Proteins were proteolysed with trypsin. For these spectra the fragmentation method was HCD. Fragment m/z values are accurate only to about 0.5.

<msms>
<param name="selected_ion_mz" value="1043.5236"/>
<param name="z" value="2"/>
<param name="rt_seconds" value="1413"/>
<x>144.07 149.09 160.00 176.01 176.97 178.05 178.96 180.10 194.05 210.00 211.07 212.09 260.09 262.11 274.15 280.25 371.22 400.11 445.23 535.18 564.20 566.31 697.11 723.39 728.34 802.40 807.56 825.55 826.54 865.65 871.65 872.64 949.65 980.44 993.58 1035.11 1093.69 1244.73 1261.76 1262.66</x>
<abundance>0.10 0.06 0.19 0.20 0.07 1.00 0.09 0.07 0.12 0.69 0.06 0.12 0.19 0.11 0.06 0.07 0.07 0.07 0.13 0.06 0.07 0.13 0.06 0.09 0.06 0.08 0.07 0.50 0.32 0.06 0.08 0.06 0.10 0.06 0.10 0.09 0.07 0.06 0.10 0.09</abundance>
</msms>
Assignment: KQQQQSHNNPAPGPEGQLK
Match confidence: 0.90
Lower-ranked matches: none found
Calculated mass: 2085.0352 Da
Mass error: -1.2 ppm
Explained intensity: 32%
Backbone bonds with an ion: 6 of 18
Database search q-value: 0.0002
Observed mass: 2085.033 Da
Order not shown by the fragments: K1-Q5, S6-H7, P10-A11, P12-E15, G16-Q17, L18-K19
Marked peaks:
y2 260.09
y3-NH3 371.22
y4 445.23
y14^2+ 723.39
y8-H2O 807.56
y8 825.55
y8 M+1 826.54
b7 865.65
y10 993.58
b9 1093.69
b11-NH3 1244.73
b11 1261.76
b11 M+1 1262.66